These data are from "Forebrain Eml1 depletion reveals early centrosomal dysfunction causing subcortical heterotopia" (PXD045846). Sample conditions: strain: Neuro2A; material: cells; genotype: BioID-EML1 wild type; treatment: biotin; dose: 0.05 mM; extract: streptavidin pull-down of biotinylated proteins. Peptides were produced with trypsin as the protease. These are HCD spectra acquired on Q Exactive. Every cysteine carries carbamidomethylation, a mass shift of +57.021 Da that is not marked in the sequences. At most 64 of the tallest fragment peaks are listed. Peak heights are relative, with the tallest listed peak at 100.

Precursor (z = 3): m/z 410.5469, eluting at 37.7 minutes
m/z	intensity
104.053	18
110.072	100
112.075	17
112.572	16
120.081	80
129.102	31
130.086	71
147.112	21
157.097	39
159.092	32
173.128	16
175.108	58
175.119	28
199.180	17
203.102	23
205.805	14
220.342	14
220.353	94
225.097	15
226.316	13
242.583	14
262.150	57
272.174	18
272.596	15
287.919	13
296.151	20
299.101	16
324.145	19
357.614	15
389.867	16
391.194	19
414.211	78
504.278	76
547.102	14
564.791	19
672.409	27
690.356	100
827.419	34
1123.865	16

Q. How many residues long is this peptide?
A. Residues: 10.

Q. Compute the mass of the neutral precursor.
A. Neutral mass = 3 × (m/z − 1.00728) = 1228.619 Da.

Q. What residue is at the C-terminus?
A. R (arginine).

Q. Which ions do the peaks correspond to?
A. imm H at 110.072, y5 at 690.356, y6++ at 414.211, y4 at 504.278, a2 at 175.108, y2 at 262.150, y6 at 827.419, imm W at 159.092, y1 at 175.119, b2 at 203.102, int(HW-CO) at 296.151, int(HW) at 324.145, y3 at 391.194, y9++ at 564.791

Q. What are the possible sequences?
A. TTTVHWLESR
Confidence in the match: 0.99
Not ruled out: nothing close

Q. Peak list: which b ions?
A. b2.

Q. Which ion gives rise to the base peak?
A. That peak, m/z 110.072, is imm H: the immonium ion of histidine.